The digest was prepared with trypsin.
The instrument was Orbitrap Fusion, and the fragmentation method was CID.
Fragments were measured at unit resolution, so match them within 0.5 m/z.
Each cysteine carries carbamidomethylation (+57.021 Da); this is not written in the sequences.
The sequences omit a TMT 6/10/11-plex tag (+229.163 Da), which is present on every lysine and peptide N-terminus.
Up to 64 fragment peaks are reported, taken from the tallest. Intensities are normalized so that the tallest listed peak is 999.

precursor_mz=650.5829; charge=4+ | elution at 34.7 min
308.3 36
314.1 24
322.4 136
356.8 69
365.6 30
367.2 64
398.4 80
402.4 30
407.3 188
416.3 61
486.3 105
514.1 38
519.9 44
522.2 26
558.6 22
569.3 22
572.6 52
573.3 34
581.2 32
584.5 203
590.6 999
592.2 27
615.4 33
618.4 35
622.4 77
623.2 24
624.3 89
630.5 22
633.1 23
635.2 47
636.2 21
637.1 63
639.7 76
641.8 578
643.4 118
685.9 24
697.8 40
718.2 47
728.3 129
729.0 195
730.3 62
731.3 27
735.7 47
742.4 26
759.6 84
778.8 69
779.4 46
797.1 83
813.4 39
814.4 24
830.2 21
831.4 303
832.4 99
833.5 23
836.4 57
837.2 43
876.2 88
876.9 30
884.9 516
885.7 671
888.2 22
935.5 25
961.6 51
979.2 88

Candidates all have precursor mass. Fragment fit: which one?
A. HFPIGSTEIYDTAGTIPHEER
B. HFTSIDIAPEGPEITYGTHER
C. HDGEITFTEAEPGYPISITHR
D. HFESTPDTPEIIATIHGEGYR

(D)

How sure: very high, 99%
Assigned peaks: 322.4 b3^2 | 367.2 b1 | 407.3 b5-18^2 or y7-18^2 | 486.3 a2 or y13^3 | 581.2 y5 | 590.6 y16^3 | 624.3 y17^3 | 643.4 b3 | 718.2 y6 | 728.3 y13^2 | 730.3 b4 | 731.3 b4 M+1 | 742.4 b11^2 | 831.4 y7 or b5 | 836.4 y15^2 | 876.2 b14-18^2 or y16-18^2 | 884.9 y16^2 or b14^2 | 935.5 y17^2 | 979.2 y18^2